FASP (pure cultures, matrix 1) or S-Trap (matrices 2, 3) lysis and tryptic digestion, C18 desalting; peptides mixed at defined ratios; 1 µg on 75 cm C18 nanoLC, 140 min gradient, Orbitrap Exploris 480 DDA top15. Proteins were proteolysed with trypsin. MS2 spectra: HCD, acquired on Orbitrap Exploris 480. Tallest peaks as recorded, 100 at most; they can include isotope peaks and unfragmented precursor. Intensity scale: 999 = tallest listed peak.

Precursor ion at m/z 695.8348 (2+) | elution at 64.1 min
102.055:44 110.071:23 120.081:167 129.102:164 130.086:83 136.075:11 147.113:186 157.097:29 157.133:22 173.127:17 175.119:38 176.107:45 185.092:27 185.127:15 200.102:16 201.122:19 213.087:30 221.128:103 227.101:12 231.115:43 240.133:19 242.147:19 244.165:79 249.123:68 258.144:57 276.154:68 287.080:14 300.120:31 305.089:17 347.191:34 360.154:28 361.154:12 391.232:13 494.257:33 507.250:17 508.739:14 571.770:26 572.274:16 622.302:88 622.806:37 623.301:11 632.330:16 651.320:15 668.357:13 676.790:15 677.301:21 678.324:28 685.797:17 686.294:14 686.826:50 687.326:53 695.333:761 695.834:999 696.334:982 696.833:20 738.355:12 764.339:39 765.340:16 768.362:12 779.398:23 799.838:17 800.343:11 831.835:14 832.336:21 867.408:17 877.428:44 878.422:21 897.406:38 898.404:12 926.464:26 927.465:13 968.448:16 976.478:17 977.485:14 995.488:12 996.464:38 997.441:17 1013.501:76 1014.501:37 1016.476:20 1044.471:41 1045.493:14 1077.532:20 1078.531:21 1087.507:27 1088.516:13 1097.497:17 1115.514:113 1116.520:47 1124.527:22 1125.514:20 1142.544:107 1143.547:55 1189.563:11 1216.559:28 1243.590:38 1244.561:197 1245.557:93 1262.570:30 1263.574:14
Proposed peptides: {"FTESFREFAEK": 0.99}
PTMs: none | Theoretical neutral mass: 1389.6565 Da | Explained intensity: 71% | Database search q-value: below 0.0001 | Precursor neutral mass: 1389.655 Da | Residues whose order the peaks leave open: none
Fragment matches:
m/z 102.055: Imm-E
m/z 120.081: Imm-F
m/z 129.102: y1-H2O
m/z 130.086: y1-NH3
m/z 147.113: y1
m/z 221.128: a2
m/z 231.115: b2-H2O
m/z 249.123: b2
m/z 258.144: y2-H2O
m/z 276.154: y2
m/z 347.191: y3
m/z 360.154: b3-H2O
m/z 361.154: b3-H2O M+1
m/z 494.257: y4
m/z 507.250: y8++
m/z 571.770: y9++
m/z 572.274: y9++ M+1
m/z 622.302: y10++
m/z 622.806: y10++ M+1
m/z 686.826: parent-H2O++
m/z 687.326: parent-NH3++
m/z 695.834: parent++
m/z 696.334: parent++ M+1
m/z 696.833: parent++ M+2
m/z 768.362: b6
m/z 779.398: y6
m/z 897.406: b7
m/z 898.404: b7 M+1
m/z 926.464: y7
m/z 927.465: y7 M+1
m/z 995.488: y8-H2O
m/z 996.464: y8-NH3
m/z 1013.501: y8
m/z 1014.501: y8 M+1
m/z 1016.476: a8
m/z 1044.471: b8
m/z 1097.497: b9-H2O
m/z 1115.514: b9
m/z 1116.520: b9 M+1
m/z 1124.527: y9-H2O
m/z 1125.514: y9-NH3
m/z 1142.544: y9
m/z 1143.547: y9 M+1
m/z 1216.559: a10
m/z 1243.590: y10
m/z 1244.561: b10
m/z 1245.557: b10 M+1